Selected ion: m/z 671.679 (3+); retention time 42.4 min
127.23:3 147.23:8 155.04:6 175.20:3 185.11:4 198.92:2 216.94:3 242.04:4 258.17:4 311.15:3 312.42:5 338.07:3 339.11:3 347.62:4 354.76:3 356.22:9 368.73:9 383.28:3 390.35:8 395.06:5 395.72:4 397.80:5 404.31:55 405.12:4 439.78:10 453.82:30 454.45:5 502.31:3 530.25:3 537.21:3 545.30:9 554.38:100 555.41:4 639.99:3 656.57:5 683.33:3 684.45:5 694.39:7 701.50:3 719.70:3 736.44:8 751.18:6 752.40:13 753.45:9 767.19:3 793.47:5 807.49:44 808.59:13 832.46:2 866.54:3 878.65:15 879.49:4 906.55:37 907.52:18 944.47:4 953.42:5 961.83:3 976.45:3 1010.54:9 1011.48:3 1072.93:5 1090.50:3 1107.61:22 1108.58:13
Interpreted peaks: y1 +K (147.23), y6 (752.40), y7 +N (866.54), y8 +S (953.42), y9 +G (1010.54), y10 +P (1107.61), b6 (736.44), b6++ (368.73), b7 +A (807.49), b7++ (404.31), b8 +V (906.55), b9++ +P (502.31), y2-H2O (258.17), y10-NH3 (1090.50), y10-H2O++ (545.30), a8 (878.65), b8++ or b13+++ (453.82), y4 or y10++ (554.38), b7 13C (808.59), b8 13C (907.52), y9 13C (1011.48), y10 13C (1108.58)
Candidate: LHRSELAVPGSNPTFMEK, probability 0.99
Formula: C88H141N25O27S; Intensity explained: 70%; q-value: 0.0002; Source protein: CoA ester lyase (mclA, P71503); Protein positions: 13-30; Measured neutral mass: 2012.015 Da; Order taken from the database: L1-L6, P13-E17

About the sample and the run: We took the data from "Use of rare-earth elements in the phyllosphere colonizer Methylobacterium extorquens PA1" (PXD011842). The origin of the sample is Methylorubrum extorquens PA1. Sample conditions: strain: PA1; material: bacterial cells. The protease here was trypsin. Mass spectrometer Orbitrap Fusion, fragmentation HCD. Low-resolution MS/MS; allow 0.5 m/z on fragment masses.